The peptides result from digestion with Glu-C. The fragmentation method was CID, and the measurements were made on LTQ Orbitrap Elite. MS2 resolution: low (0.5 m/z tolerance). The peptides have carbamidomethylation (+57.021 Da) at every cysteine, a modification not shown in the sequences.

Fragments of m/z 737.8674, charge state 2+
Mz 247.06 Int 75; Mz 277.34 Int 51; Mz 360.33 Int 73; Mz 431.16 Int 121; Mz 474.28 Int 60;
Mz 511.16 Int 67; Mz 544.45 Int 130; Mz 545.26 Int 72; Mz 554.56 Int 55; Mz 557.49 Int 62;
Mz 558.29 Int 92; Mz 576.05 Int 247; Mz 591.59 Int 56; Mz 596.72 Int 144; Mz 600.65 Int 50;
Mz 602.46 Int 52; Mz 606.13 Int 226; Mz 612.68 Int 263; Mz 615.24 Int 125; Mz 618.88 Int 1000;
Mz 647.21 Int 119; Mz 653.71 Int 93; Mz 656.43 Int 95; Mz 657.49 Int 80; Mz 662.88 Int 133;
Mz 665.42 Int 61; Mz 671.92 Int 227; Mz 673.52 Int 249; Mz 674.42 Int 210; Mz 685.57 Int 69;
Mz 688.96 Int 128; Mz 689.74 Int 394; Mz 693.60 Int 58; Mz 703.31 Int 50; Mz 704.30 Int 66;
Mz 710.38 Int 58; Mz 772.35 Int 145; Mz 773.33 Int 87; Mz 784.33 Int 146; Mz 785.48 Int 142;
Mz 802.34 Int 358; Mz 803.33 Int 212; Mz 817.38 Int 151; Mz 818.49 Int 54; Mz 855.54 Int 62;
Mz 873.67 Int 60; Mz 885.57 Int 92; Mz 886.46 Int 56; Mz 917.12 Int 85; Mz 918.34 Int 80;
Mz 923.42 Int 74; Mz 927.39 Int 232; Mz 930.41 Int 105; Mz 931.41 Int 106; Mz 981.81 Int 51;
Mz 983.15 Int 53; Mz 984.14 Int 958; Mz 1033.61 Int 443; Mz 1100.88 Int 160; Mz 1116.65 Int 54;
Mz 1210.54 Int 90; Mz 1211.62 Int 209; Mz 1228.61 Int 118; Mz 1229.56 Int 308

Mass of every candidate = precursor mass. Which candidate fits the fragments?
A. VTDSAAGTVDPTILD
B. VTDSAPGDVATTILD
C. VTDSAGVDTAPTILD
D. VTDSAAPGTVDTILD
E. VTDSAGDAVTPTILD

Best fit: A
Totals of matched b and y ions: 14 for A, 4 for B, 6 for C, 7 for D and 6 for E.

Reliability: 0.99
Peaks accounted for: y2 at 247.06 | y3 at 360.33 | y5 at 558.29 | y6 at 673.52 | y7 at 772.35 | y9 at 930.41 | b5 at 474.28 | b7 at 602.46 | b8 at 703.31 | b9 at 802.34 | b13 at 1228.61 | y8-18 at 855.54 | b9-18 at 784.33 | b13-18 at 1210.54 | y7 isotope at 773.33 | b9 isotope at 803.33